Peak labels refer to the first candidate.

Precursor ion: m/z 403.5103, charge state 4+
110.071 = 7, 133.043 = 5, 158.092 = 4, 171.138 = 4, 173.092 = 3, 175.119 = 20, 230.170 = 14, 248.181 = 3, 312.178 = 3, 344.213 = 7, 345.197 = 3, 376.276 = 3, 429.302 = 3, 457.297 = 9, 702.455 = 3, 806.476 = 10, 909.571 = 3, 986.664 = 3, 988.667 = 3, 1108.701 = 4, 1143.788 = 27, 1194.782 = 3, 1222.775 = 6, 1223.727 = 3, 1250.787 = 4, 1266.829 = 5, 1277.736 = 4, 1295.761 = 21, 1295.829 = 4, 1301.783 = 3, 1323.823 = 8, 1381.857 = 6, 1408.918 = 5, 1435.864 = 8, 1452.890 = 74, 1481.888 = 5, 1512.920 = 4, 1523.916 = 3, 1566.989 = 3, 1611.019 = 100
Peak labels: 1611.019 = p, 175.119 = y1, 230.170 = intact tag, 1323.823 = b5, 1222.775 = b4, 1266.829 = y6, 1295.829 = a5, 158.092 = y1-NH3, 1194.782 = a4, 702.455 = b2, 345.197 = b1, 909.571 = y5
Putative IDs:
  [TMT6plex]-DK[TMT6plex]YK[TMT6plex]TLR 90%
Chemical formula: C65[13C]12H130N15[15N]3O18 | Monoisotopic mass: 1610.0124 Da | Share of listed intensity explained: 42% | Neutral mass: 1610.012 Da | Order taken from the database: Y3-K4

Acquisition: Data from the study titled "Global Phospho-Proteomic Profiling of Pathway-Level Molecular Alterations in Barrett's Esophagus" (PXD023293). The sample under study is from Homo sapiens. Experimental condition: material: esophageal biopsy; multiplexed: Barrett's esophagus, paired adjacent normal and non-Barrett's control biopsies. enzyme=trypsin. These spectra were measured on Q Exactive HF-X. The peak lists were processed by MaxQuant, which moves fragments of known charge to their 1+ m/z.